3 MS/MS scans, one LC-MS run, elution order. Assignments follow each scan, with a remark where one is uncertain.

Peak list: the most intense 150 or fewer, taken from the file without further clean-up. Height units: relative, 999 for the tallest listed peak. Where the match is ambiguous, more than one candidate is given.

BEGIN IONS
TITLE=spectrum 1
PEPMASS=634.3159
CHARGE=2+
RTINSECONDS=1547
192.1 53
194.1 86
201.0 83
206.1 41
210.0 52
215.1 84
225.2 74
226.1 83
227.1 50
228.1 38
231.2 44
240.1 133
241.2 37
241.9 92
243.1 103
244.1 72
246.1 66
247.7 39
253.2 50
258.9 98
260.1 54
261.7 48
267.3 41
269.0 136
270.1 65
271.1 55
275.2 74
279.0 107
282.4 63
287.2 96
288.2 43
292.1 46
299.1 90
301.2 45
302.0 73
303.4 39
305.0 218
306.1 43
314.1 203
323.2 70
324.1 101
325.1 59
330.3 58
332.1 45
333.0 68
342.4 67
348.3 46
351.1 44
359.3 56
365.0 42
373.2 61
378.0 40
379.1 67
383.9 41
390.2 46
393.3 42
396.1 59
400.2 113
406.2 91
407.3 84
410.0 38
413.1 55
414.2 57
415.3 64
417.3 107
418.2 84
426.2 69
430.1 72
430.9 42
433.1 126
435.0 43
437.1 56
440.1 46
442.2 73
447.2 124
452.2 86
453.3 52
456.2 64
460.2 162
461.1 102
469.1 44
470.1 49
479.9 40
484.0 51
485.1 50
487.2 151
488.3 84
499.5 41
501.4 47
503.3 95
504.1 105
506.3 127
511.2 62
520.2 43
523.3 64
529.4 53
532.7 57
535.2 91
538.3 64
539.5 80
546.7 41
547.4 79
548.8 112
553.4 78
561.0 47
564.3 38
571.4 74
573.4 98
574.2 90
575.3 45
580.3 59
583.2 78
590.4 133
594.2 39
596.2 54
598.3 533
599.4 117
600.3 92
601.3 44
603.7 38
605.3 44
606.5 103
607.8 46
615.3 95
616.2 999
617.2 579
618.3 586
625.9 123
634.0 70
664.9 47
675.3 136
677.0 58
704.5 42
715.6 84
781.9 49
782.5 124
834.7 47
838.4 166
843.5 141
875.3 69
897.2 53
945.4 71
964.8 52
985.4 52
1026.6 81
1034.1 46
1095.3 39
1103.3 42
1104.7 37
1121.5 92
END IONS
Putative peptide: unidentified

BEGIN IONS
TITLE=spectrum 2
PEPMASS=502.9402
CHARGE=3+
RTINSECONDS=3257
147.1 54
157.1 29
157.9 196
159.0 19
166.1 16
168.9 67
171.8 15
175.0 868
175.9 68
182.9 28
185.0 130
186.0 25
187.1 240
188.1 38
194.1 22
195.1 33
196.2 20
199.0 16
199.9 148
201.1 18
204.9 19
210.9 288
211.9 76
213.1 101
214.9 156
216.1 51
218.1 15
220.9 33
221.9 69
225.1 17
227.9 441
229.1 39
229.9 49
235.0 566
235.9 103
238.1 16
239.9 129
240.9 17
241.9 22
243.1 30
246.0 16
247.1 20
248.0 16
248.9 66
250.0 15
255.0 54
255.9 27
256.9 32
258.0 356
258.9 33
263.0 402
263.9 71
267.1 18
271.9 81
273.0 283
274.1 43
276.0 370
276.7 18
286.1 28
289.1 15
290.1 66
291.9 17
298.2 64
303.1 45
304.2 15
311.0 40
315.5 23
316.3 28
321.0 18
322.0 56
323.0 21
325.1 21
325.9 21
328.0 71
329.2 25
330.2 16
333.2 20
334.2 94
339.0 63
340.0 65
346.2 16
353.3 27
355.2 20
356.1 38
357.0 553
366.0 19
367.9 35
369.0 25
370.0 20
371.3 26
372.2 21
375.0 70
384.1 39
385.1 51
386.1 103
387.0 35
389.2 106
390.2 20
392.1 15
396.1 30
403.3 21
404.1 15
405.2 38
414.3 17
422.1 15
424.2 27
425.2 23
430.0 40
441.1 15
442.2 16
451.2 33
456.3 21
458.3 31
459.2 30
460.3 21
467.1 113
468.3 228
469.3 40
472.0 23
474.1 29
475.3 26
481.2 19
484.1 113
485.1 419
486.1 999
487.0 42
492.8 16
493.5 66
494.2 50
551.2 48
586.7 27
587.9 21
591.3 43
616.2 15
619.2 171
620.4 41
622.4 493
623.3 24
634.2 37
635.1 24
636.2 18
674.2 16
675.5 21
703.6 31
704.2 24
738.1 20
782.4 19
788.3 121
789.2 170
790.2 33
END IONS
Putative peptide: unassigned

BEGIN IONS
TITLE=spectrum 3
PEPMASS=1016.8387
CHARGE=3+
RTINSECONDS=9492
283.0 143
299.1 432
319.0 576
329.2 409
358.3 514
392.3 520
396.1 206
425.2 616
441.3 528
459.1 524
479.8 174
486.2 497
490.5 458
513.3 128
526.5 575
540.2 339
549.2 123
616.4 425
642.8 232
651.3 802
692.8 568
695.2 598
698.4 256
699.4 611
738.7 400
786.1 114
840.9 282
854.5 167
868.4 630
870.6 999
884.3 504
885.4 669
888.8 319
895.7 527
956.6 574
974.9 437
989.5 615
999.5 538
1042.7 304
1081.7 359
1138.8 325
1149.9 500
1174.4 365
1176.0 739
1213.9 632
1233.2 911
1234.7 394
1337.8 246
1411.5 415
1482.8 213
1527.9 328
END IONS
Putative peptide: NIADAVNSVLTDTIADMSQDTSIHEFIK
Estimated probability: 0.90
Modified residues: none | Calculated mass: 3047.4757 Da | Matched intensity: 19%
Peak annotations: {"299.1": "b3", "396.1": "b4-H2O", "651.3": "y17+++", "698.4": "b7", "884.3": "b9", "1176.0": "y21++", "1233.2": "y22++", "1411.5": "y26++"}

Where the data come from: The sample material stems from Escherichia coli. The study compares the proteome of Escherichia coli in exponential growth in LB with cells that were suddenly shifted to carbon-free M9 salts for 4 hours. Each condition has two biological replicates, analysed label-free. Cells lysed in urea/SDS with bead beating, reduced, alkylated, S-trap trypsin digestion, C18 desalting; nano reversed-phase C18 LC, 150 min gradient, LTQ Orbitrap Elite data-dependent top-20 CID. Recorded for this sample: material: cells. Proteins were proteolysed with trypsin. Fragmentation: CID; instrument: LTQ Orbitrap Elite. Fragment tolerance: 0.5 m/z.